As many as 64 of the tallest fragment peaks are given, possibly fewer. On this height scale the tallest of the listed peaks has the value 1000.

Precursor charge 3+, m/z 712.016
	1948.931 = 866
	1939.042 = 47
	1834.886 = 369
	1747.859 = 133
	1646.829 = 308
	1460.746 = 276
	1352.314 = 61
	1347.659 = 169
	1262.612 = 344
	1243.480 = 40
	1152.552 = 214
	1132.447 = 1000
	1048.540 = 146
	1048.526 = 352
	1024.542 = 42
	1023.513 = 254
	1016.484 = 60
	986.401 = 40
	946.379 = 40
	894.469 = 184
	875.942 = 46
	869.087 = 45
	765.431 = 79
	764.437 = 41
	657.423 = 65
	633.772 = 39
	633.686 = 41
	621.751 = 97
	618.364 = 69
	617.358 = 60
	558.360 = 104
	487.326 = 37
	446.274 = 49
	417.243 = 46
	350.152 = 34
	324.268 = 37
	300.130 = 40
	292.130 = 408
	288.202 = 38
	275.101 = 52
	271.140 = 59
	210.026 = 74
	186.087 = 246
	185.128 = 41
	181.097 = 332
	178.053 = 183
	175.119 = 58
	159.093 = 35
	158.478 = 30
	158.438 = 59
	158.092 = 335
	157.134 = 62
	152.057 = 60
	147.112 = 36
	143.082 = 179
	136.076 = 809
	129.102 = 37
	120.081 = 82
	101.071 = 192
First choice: NANSTWLNGQPFDKDLSAR
How sure: 99%
Competing matches: none
PTMs: none; Formula: C92H140N28O31; Theoretical neutral mass: 2133.0239 Da; Explained intensity: 36%; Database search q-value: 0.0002; From protein: Fructokinase (mak, P23917); Taxon: Escherichia coli; Precursor neutral mass: 2133.026 Da; Stretches of unproven order: N1-A2, N8-Q10, P11-D15, L16-A18
Fragment annotation:
Q immonium 101.071
F immonium 120.081
a2+ 158.092
W immonium 159.093
y1+ 175.119
b2+ 186.087
b3+ 300.130
y4+ 446.274
y9+ 1048.540
y12+ 1347.659
y13+ 1460.746
y14+ 1646.829
y15+ 1747.859
y16+ 1834.886
y17+ 1948.931

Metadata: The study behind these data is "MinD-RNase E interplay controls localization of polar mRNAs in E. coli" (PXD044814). This one is from Escherichia coli. Peptides were generated by digestion with trypsin. Spectrometer: Q Exactive Plus. Where isotope peaks gave a fragment's charge, it was converted to its singly charged m/z.